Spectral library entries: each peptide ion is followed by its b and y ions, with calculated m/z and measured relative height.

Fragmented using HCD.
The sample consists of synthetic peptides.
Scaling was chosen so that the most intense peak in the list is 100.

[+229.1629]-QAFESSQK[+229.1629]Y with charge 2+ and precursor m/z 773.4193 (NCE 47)
358.229, 100% (b1)
429.266, 64% (b2)
539.339, 17% (y2)
576.334, 32% (b3)
667.398, 6% (y3)
705.377, 34% (b4)
754.430, 7% (y4)
792.409, 14% (b5)
841.462, 9% (y5)
879.441, 6% (b6)
1007.500, 3% (b7)
1188.610, 2% (y8)

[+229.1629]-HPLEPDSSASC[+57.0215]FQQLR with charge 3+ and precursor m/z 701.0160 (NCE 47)
175.119, 31% (y1)
184.118, 4% (b1 2+)
232.645, 4% (b2 2+)
288.203, 6% (y2)
353.708, 5% (b4 2+)
367.229, 100% (b1)
416.262, 5% (y3)
464.282, 8% (b2)
544.320, 6% (y4)
577.366, 11% (b3)
691.389, 7% (y5)
706.409, 12% (b4)
851.419, 4% (y6)
938.451, 6% (y7)
1009.488, 3% (y8)
1096.520, 2% (y9)
1183.552, 3% (y10)
1298.579, 1% (y11)

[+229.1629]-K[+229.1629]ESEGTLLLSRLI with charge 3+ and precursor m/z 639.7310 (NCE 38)
132.102, 2% (y1)
245.186, 4% (y2)
294.218, 4% (b1 2+)
358.739, 13% (b2 2+)
401.287, 2% (y3)
402.255, 6% (b3 2+)
466.776, 13% (b4 2+)
488.319, 7% (y4)
495.287, 6% (b5 2+)
545.811, 21% (b6 2+)
601.403, 13% (y5)
602.353, 100% (b7 2+)
658.895, 36% (b8 2+)
714.487, 11% (y6)
715.437, 10% (b9 2+)
758.953, 5% (b10 2+)
827.571, 5% (y7)
928.619, 2% (y8)
985.640, 8% (y9)
1090.615, 1% (b6)
1114.683, 2% (y10)
1201.715, 4% (y11)
1203.698, 1% (b7)
1330.758, 2% (y12)

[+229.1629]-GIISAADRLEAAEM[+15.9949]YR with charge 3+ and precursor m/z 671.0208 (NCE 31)
175.119, 23% (y1)
287.192, 4% (b1)
338.182, 8% (y2)
400.276, 11% (b2)
485.218, 9% (y3)
507.301, 38% (b8 2+)
513.360, 14% (b3)
563.843, 5% (b9 2+)
577.785, 65% (y9 2+)
600.392, 12% (b4)
614.260, 4% (y4)
628.364, 55% (b10 2+)
663.883, 18% (b11 2+)
685.297, 5% (y5)
699.401, 30% (b12 2+)
742.466, 12% (b6)
756.334, 21% (y6)
763.922, 100% (b13 2+)
806.393, 16% (y14 2+)
837.440, 43% (b14 2+)
857.493, 53% (b7)
862.935, 4% (y15 2+)
885.377, 6% (y7)
918.972, 17% (b15 2+)
998.461, 10% (y8)

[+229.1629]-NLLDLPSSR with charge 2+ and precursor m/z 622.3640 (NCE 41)
175.119, 29% (y1)
262.151, 6% (y2)
344.213, 37% (b1)
349.183, 2% (y3)
446.236, 20% (y4)
457.297, 28% (b2)
559.320, 100% (y5)
570.381, 13% (b3)
674.347, 6% (y6)
685.408, 93% (b4)
787.431, 5% (y7)
798.492, 14% (b5)
900.515, 5% (y8)

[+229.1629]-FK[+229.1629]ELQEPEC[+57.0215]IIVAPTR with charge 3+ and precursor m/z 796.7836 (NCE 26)
175.119, 6% (y1)
367.752, 2% (b2 2+)
373.219, 10% (y3)
377.239, 2% (b1)
432.273, 17% (b3 2+)
444.257, 15% (y4)
488.815, 18% (b4 2+)
543.325, 15% (y5)
552.845, 32% (b5 2+)
578.313, 18% (y10 2+)
617.366, 100% (b6 2+)
642.834, 2% (y11 2+)
656.409, 18% (y6)
665.892, 6% (b7 2+)
730.414, 17% (b8 2+)
769.493, 9% (y7)
810.429, 20% (b9 2+)
863.539, 2% (b3)
866.971, 24% (b10 2+)
923.513, 18% (b11 2+)
929.524, 10% (y8)
973.047, 12% (b12 2+)
976.623, 2% (b4)
1006.556, 3% (y15 2+)
1008.566, 8% (b13 2+)
1058.566, 4% (y9)
1104.682, 4% (b5)
1107.616, 3% (b15 2+)
1155.619, 34% (y10)
1233.724, 10% (b6)
1284.662, 6% (y11)
1412.720, 3% (y12)
1525.804, 2% (y13)

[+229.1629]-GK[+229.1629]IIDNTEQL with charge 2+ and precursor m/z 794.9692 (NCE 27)
260.160, 8% (y2)
389.203, 2% (y3)
493.326, 58% (b5 2+)
550.347, 8% (b6 2+)
600.871, 13% (b7 2+)
604.294, 4% (y5)
644.450, 3% (b2)
665.393, 63% (b8 2+)
729.422, 100% (b9 2+)
757.534, 4% (b3)
870.618, 5% (b4)
985.645, 7% (b5)
1099.688, 3% (b6)
1200.735, 3% (b7)
1302.747, 2% (y9)
1329.778, 7% (b8)

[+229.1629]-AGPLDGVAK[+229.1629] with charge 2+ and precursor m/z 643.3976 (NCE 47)
301.207, 100% (b1)
302.205, 9% (y4 2+)
358.229, 79% (b2)
376.276, 81% (y1)
447.313, 78% (y2)
455.282, 12% (b3)
546.381, 9% (y3)
568.366, 13% (b4)
603.403, 49% (y4)
683.393, 50% (b5)
718.430, 11% (y5)
740.414, 26% (b6)
839.482, 7% (b7)
910.520, 3% (b8)
928.567, 5% (y7)
985.588, 6% (y8)

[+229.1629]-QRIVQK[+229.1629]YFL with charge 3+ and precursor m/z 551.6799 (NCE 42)
120.081, 75% (imm F)
132.102, 9% (y1)
257.669, 39% (b2 2+)
279.170, 24% (y2)
314.211, 4% (b3 2+)
358.229, 21% (b1)
363.745, 6% (b4 2+)
427.774, 14% (b5 2+)
514.330, 100% (b2)
606.403, 9% (b6 2+)
627.414, 5% (b3)
648.406, 7% (y8 2+)
687.935, 4% (b7 2+)
726.482, 10% (b4)
799.492, 16% (y4)
854.541, 24% (b5)
927.550, 11% (y5)
1026.619, 7% (y6)
1139.703, 5% (y7)

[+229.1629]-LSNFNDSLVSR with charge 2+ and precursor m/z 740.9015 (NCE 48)
175.119, 100% (y1)
262.151, 22% (y2)
343.254, 60% (b1)
361.219, 16% (y3)
430.286, 35% (b2)
474.303, 10% (y4)
544.329, 75% (b3)
561.336, 86% (y5)
676.362, 7% (y6)
691.398, 21% (b4)
790.405, 3% (y7)
805.441, 11% (b5)
920.468, 47% (b6)
937.474, 3% (y8)
1007.500, 14% (b7)
1051.517, 2% (y9)
1120.584, 2% (b8)
1138.549, 4% (y10)

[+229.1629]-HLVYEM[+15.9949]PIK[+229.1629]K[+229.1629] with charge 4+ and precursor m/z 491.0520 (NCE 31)
240.660, 4% (b2 2+)
290.194, 6% (b3 2+)
315.228, 5% (y4 3+)
364.240, 3% (y5 3+)
367.229, 15% (b1)
367.270, 8% (y2 2+)
371.726, 6% (b4 2+)
376.276, 5% (y1)
423.812, 5% (y3 2+)
436.247, 13% (b5 2+)
472.339, 100% (y4 2+)
480.313, 29% (b2)
509.765, 4% (b6 2+)
545.857, 17% (y5 2+)
579.382, 33% (b3)
610.378, 13% (y6 2+)
691.910, 12% (y7 2+)
741.444, 1% (y8 2+)
742.445, 6% (b4)
871.488, 7% (b5)

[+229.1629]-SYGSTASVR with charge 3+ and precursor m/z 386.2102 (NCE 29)
175.119, 32% (y1)
267.156, 5% (y5 2+)
274.187, 11% (y2)
361.219, 60% (y3)
432.257, 79% (y4)
480.266, 100% (b2)
533.304, 73% (y5)
537.287, 37% (b3)
620.336, 11% (y6)
624.319, 11% (b4)
677.358, 39% (y7)

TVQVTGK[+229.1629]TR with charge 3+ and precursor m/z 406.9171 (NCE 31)
175.119, 9% (y1)
201.123, 9% (b2)
329.182, 2% (b3)
345.727, 6% (y4 2+)
396.250, 16% (y5 2+)
445.785, 27% (y6 2+)
509.814, 100% (y7 2+)
559.348, 6% (y8 2+)
791.494, 3% (y5)